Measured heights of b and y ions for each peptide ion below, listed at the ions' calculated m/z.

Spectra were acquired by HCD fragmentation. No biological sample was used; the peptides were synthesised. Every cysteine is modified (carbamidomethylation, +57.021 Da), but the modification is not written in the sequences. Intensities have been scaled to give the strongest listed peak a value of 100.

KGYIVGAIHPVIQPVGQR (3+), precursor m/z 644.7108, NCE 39
175.1190=29 <y1+>
186.1237=8 <b2+>
278.6637=2 <y5++>
303.1775=3 <y2+>
349.1870=11 <b3+>
360.1990=12 <y3+>
399.2350=4 <y7++>
459.2674=8 <y4+>
462.2711=12 <b4+>
470.2742=9 <b9++>
497.2956=6 <y9++>
518.8005=2 <b10++>
556.3202=68 <y5+>
565.8251=6 <y10++>
568.3348=3 <b11++>
618.3610=4 <b6+>
624.8768=1 <b12++>
684.3787=25 <y6+>
686.3964=3 <y13++>
689.3981=23 <b7+>
735.9306=2 <y14++>
797.4628=47 <y7+>
802.4822=25 <b8+>
879.5067=1 <b17++>
896.5312=17 <y8+>
939.5411=11 <b9+>
993.5840=100 <y9+>
1130.6429=13 <y10+>
1243.7269=2 <y11+>
1314.7640=1 <y12+>
1371.7855=3 <y13+>

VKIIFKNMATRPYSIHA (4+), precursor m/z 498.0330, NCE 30
227.1139=30 <y2+>
228.1707=23 <b2+>
340.1979=4 <y3+>
341.2547=8 <b3+>
382.8623=3 <y10+++>
454.3388=4 <b4+>
463.5750=8 <y12+++>
472.7511=7 <y8++>
508.2696=26 <y9++>
512.5978=26 <y13+++>
550.2925=41 <y14+++>
573.7899=20 <y10++>
587.9871=100 <y15+++>
630.6855=39 <y16+++>
630.8113=31 <y11++>
687.3461=6 <y6+>
694.8588=21 <y12++>
768.3930=51 <y13++>
824.9351=12 <y14++>
825.4634=15 <b14++>

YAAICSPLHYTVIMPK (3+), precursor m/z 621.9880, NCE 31
147.1128=10 <y1+>
235.1077=82 <b2+>
244.1656=100 <y2+>
306.1448=36 <b3+>
375.2061=25 <y3+>
419.2289=2 <b4+>
488.2901=5 <y4+>
494.7679=11 <y8++>
551.3099=1 <y9++>
587.3585=2 <y5+>
599.8363=19 <y10++>
643.3523=16 <y11++>
666.2916=1 <b6+>
688.4062=7 <y6+>
723.3676=48 <y12++>
745.3790=3 <b13++>
779.9097=21 <y13++>
815.4282=40 <y14++>
850.9468=17 <y15++>
851.4695=31 <y7+>
988.5284=9 <y8+>
1013.4873=1 <b9+>
1101.6125=2 <y9+>
1198.6653=15 <y10+>
1285.6973=7 <y11+>
1445.7279=4 <y12+>

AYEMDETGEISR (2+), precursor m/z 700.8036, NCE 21
175.1190=7 <y1+>
235.1077=72 <b2+>
262.1510=29 <y2+>
364.1503=74 <b3+>
375.2350=20 <y3+>
495.1908=18 <b4+>
504.2776=9 <y4+>
519.2321=4 <y9++>
561.2991=53 <y5+>
583.7534=45 <y10++>
610.2177=18 <b5+>
662.3468=50 <y6+>
665.2850=16 <y11++>
739.2603=17 <b6+>
791.3893=37 <y7+>
840.3080=16 <b7+>
897.3295=3 <b8+>
906.4163=88 <y8+>
1026.3721=11 <b9+>
1037.4568=100 <y9+>
1139.4562=9 <b10+>
1166.4994=70 <y10+>
1226.4882=3 <b11+>

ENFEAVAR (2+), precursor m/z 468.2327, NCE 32
175.1190=20 <y1+>
208.6344=1 <y4++>
244.0928=17 <b2+>
246.1561=33 <y2+>
273.1557=1 <y5++>
345.2245=31 <y3+>
346.6899=2 <y6++>
391.1612=2 <b3+>
403.7114=1 <y7++>
416.2616=100 <y4+>
520.2038=1 <b4+>
545.3042=48 <y5+>
591.2409=1 <b5+>
692.3726=31 <y6+>
806.4155=3 <y7+>

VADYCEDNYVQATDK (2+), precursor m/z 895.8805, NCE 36
147.1128=21 <y1+>
171.1128=44 <b2+>
262.1397=33 <y2+>
286.1397=100 <b3+>
363.1874=42 <y3+>
434.2245=57 <y4+>
449.2031=3 <b4+>
527.2460=7 <y9++>
562.2831=48 <y5+>
609.2337=2 <b5+>
661.3515=39 <y6+>
824.4149=18 <y7+>
853.3033=2 <b7+>
938.4578=14 <y8+>
967.3462=2 <b8+>
1053.4847=23 <y9+>
1130.4095=3 <b9+>
1182.5273=17 <y10+>
1342.5580=11 <y11+>
1620.6482=1 <y13+>

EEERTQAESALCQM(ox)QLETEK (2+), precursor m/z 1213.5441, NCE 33
147.1128=27 <y1+>
276.1554=25 <y2+>
377.2031=100 <y3+>
506.2457=69 <y4+>
619.3297=50 <y5+>
747.3883=22 <y6+>
773.3424=31 <b6+>
840.3536=8 <b14++>
844.3795=28 <b7+>
894.4237=10 <y7+>
973.4221=60 <b8+>
1022.4823=7 <y8+>
1060.4541=31 <b9+>
1084.5016=35 <y18++>
1131.4912=43 <b10+>
1182.5129=92 <y9+>
1244.5753=71 <b11+>
1404.6060=33 <b12+>
1532.6646=21 <b13+>

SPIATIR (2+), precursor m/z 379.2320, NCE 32
175.1190=19 <y1+>
185.0921=22 <b2+>
287.1896=1 <y5++>
288.2030=4 <y2+>
298.1761=3 <b3+>
335.7159=15 <y6++>
369.2133=1 <b4+>
389.2507=16 <y3+>
460.2878=100 <y4+>
573.3719=69 <y5+>
670.4246=7 <y6+>

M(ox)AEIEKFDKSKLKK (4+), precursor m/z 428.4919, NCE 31
147.1128=66 <y1+>
194.6496=3 <y3++>
219.0798=14 <b2+>
258.6970=3 <y4++>
275.2078=20 <y2+>
302.2130=17 <y5++>
331.8746=18 <y8+++>
348.1224=11 <b3+>
366.2605=45 <y6++>
374.5729=14 <y9+++>
388.2918=26 <y3+>
417.5871=7 <y10+++>
423.7740=39 <y7++>
455.2818=31 <y11+++>
461.2065=4 <b4+>
497.3082=100 <y8++>
516.3868=10 <y4+>
521.9750=30 <y13+++>
561.3557=27 <y9++>
603.4188=22 <y5+>
625.8770=19 <y10++>
682.4190=16 <y11++>
731.5138=6 <y6+>
746.9403=4 <y12++>
846.5407=3 <y7+>
993.6091=4 <y8+>

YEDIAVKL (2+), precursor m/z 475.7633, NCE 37
132.1019=7 <y1+>
260.1969=100 <y2+>
272.1969=1 <y5++>
293.1132=29 <b2+>
359.2653=18 <y3+>
408.1401=38 <b3+>
430.3024=16 <y4+>
521.2242=1 <b4+>
543.3865=5 <y5+>
592.2613=1 <b5+>
658.4134=6 <y6+>
787.4560=4 <y7+>

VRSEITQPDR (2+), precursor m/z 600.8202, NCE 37
175.1190=100 <y1+>
256.1768=13 <b2+>
290.1459=2 <y2+>
343.2088=4 <b3+>
387.1987=21 <y3+>
472.2514=21 <b4+>
515.2573=7 <y4+>
551.2860=8 <y9++>
585.3355=12 <b5+>
616.3049=25 <y5+>
686.3832=15 <b6+>
729.3890=25 <y6+>
814.4418=39 <b7+>
858.4316=12 <y7+>
945.4636=62 <y8+>
1026.5215=58 <b9+>

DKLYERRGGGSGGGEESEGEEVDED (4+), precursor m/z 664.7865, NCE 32
134.0448=90 <y1+>
244.1292=6 <b2+>
263.0874=15 <y2+>
378.1143=13 <y3+>
464.2322=6 <b14+++>
507.2465=11 <b15+++>
550.2606=11 <b16+++>
579.2713=8 <b17+++>
638.8233=7 <b12++>
641.2927=12 <b19+++>
667.3340=18 <b13++>
684.3069=6 <b20+++>
695.8447=40 <b14++>
760.3660=96 <b15++>
824.8873=100 <b16++>
868.4033=36 <b17++>
932.9246=53 <b18++>
961.4354=55 <b19++>
1025.9567=59 <b20++>
1090.4780=55 <b21++>
1197.5256=7 <b23++>